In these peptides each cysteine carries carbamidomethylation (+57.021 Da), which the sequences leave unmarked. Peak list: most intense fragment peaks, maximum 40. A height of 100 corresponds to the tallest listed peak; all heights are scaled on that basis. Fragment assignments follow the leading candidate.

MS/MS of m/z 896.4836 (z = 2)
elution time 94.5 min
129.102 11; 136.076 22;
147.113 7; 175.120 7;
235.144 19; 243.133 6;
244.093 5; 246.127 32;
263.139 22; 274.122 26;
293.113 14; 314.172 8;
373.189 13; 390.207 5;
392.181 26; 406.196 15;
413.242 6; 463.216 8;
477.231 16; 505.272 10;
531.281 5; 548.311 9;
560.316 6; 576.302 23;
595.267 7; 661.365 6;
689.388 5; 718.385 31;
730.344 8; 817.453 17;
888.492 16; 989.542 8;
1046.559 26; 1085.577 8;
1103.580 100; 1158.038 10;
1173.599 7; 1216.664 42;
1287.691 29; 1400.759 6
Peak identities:
136.076,Imm-Y
175.120,y1
235.144,a2
243.133,internal EL
263.139,b2
293.113,internal YE
314.172,internal ELA
373.189,y3-17
390.207,y3
392.181,b3
406.196,internal YEL
477.231,internal YELA
505.272,b4
548.311,a5
560.316,y5
576.302,b5
661.365,y6
689.388,b6
718.385,y7
817.453,y8
888.492,y9
989.542,y10
1046.559,y11
1085.577,y12-18
1103.580,y12
1216.664,y13
1287.691,y14
Assignment: VYELAIGGTAVGTGLNTR (prob. 0.99)
Mods: none; Calculated mass: 1790.9527 Da

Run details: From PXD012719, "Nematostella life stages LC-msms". The specimen is from Nematostella vectensis. The peptides come from proteins digested with trypsin. The fragmentation method was HCD, and the measurements were made on Q Exactive.